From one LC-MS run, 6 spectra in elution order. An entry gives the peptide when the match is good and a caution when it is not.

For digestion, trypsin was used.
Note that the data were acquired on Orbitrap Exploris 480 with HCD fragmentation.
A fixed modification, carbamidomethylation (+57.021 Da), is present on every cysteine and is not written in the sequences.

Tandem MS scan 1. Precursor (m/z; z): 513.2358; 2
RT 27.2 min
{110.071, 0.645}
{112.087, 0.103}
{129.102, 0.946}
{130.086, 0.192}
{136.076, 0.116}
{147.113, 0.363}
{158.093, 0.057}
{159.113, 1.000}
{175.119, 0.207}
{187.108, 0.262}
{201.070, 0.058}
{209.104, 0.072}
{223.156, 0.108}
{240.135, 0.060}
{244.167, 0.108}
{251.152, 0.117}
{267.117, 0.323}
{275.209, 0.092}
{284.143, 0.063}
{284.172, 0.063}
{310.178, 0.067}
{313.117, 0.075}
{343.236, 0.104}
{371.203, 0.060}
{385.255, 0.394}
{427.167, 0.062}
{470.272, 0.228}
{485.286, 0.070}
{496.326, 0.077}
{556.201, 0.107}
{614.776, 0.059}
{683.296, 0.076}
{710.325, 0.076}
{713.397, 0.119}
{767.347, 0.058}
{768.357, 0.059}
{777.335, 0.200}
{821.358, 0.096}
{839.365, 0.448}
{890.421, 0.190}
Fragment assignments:
* 147.113 = y1 +K
* 284.172 = y2 +H
* 371.203 = y3 +S
* 839.365 = y7
* 187.108 = b2 +SV
* 129.102 = y1-H2O
* 130.086 = y1-NH3
* 821.358 = y7-H2O
* 159.113 = a2
* 110.071 = immonium H
Best candidate: SVDSEHSHK
Match confidence: 98%
Mods: none
Order not fixed by the main ion series: S1-V2, D3-H6

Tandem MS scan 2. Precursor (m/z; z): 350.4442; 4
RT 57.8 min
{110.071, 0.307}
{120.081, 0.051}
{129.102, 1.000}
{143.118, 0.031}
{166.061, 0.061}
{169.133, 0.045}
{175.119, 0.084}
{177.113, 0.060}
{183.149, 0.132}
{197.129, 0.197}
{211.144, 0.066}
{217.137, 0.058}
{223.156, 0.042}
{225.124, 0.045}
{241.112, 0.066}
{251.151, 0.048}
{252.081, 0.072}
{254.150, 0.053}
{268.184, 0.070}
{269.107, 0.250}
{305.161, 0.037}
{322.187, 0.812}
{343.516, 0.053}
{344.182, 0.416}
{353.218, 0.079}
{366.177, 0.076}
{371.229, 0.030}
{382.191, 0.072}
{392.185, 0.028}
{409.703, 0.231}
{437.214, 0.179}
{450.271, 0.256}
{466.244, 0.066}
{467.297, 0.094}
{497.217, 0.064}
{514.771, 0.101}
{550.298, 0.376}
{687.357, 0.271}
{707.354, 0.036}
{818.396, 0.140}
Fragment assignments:
* 175.119 = y1 +R
* 322.187 = y2 +F
* 437.214 = y3 +D
* 550.298 = y4 +L
* 687.357 = y5 +H
* 344.182 = y5^2
* 818.396 = y6 +M
* 409.703 = y6^2
* 466.244 = y7^2 +I
* 514.771 = y8^2 +P
* 343.516 = y8^3
* 371.229 = b3 +ELK
* 305.161 = y2-NH3
* 225.124 = b2-H2O
* 353.218 = b3-H2O
* 177.113 = b3-H2O^2
* 450.271 = b4-H2O
* 183.149 = PI-CO internal
* 211.144 = PI internal
* 223.156 = HL-CO internal
* 241.112 = MH-CO internal
* 251.151 = HL internal
* 269.107 = MH internal
* 366.177 = HLD internal
* 382.191 = IMH internal
* 497.217 = MHLD internal
* 707.354 = PIMHLD internal
* 110.071 = immonium H
* 120.081 = immonium F
Best candidate: ELKPIMHLDFR
Match confidence: 99%
Mods: none
Order not fixed by the main ion series: E1-K3

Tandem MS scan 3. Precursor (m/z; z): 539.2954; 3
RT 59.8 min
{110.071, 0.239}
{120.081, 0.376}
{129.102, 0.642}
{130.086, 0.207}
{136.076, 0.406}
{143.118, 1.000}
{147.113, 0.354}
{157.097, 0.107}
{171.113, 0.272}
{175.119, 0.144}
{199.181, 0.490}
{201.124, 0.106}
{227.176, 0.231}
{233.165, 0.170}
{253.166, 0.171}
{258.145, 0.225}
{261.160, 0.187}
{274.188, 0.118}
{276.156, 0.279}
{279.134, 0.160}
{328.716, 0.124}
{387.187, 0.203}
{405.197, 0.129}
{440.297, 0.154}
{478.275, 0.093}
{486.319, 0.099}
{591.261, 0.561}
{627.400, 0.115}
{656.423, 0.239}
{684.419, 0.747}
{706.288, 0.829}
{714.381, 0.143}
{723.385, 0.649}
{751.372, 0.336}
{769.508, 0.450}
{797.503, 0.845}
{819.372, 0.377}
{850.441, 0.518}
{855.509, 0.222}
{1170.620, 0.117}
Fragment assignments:
* 147.113 = y1 +K
* 276.156 = y2 +E
* 405.197 = y3 +E
* 591.261 = y5 +GE
* 706.288 = y6 +D
* 819.372 = y7 +L
* 723.385 = y12^2
* 171.113 = b2 +AV
* 440.297 = b4 +IR
* 684.419 = b6 +PF
* 797.503 = b7 +L
* 129.102 = y1-H2O
* 130.086 = y1-NH3
* 258.145 = y2-H2O
* 387.187 = y3-H2O
* 714.381 = y12-H2O^2
* 143.118 = a2
* 656.423 = a6
* 769.508 = a7
* 199.181 = LL-CO internal
* 227.176 = LL internal
* 233.165 = FL-CO internal
* 261.160 = FL internal
* 120.081 = immonium F
Best candidate: AVIRPFLLDGEEEK
Match confidence: 99%
Mods: none
Order not fixed by the main ion series: A1-V2, I3-R4, P5-F6, G10-E11

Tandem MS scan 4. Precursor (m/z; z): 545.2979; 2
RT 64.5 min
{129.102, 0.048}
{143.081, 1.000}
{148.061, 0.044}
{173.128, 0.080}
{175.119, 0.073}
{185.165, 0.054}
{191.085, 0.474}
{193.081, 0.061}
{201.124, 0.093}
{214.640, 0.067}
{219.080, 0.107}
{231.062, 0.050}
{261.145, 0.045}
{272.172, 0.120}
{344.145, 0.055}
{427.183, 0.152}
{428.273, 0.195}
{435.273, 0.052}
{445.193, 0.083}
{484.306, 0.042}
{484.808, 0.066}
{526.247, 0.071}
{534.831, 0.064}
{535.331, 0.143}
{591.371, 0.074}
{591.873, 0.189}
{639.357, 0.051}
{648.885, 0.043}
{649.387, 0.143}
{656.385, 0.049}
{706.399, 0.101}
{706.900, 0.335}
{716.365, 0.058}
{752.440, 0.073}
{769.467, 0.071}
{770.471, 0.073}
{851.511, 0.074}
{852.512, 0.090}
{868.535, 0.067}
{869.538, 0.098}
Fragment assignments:
* 148.061 = y1 +E
* 261.145 = y2 +L
* 716.365 = b6
* 219.080 = a2
Best candidate: MDKLDIILE
Match confidence: 30%
Not ruled out: MDKLDLILE 30%
I/L variants: identical fragment masses.

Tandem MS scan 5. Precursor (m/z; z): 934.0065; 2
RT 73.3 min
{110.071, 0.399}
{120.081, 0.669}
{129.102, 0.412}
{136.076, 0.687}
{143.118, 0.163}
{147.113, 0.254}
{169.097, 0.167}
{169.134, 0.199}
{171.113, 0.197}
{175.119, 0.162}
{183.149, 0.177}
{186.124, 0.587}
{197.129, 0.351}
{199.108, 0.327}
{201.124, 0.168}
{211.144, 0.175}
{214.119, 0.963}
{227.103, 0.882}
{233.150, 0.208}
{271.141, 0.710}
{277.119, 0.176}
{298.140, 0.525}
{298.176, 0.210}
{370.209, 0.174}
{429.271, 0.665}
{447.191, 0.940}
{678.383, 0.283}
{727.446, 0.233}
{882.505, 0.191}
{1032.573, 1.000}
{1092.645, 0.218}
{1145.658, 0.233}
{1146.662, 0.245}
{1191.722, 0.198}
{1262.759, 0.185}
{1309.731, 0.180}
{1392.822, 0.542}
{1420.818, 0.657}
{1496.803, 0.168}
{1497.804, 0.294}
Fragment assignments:
* 447.191 = y4
* 171.113 = b2 +LG
* 882.505 = b8
* 1092.645 = b10 +PL
* 1191.722 = b11 +V
* 1262.759 = b12 +A
* 1420.818 = b14 +SA
* 143.118 = a2
* 1392.822 = a14
Best candidate: LGVDLDRLPLVASAPEAM
Match confidence: 85%
Mods: none
Order not fixed by the main ion series: L1-G2, V3-L8, P9-L10, S13-A14, P15-M18

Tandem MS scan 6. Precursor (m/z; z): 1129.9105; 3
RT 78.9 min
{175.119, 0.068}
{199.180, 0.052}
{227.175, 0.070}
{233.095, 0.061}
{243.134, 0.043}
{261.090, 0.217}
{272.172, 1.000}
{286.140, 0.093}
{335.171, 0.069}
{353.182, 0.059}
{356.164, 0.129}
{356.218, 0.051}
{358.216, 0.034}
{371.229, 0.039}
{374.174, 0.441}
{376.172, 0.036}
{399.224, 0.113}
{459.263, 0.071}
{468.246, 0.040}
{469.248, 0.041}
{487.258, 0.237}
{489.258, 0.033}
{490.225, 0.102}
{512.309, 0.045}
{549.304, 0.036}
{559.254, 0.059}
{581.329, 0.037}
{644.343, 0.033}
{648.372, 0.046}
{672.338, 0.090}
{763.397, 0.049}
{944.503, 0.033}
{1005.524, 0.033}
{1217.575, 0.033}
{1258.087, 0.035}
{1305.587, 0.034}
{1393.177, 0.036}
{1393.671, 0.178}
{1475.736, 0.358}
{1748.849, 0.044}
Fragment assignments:
* 175.119 = y1 +R
* 272.172 = y2 +P
* 1217.575 = y21^2
* 1393.671 = y25^2
* 261.090 = b2 +EM
* 374.174 = b3 +L
* 487.258 = b4 +L
* 356.164 = b3-H2O
* 469.248 = b4-H2O
* 233.095 = a2
* 459.263 = a4
* 199.180 = LL-CO internal
* 227.175 = LL internal
* 243.134 = EI internal
* 353.182 = PGPT internal
* 358.216 = MLL internal
* 549.304 = PGPTPV internal
Best candidate: EMLLIPGPTPVVDEIYEALAQ(+0.98)ETYSHTDPR at M+2
Match confidence: 80%
Not ruled out: EMLLIPGPTPVVDEIYEALAQETYSHTDPR at M+3 10%
Either deamidation, or the instrument picked a heavier isotope.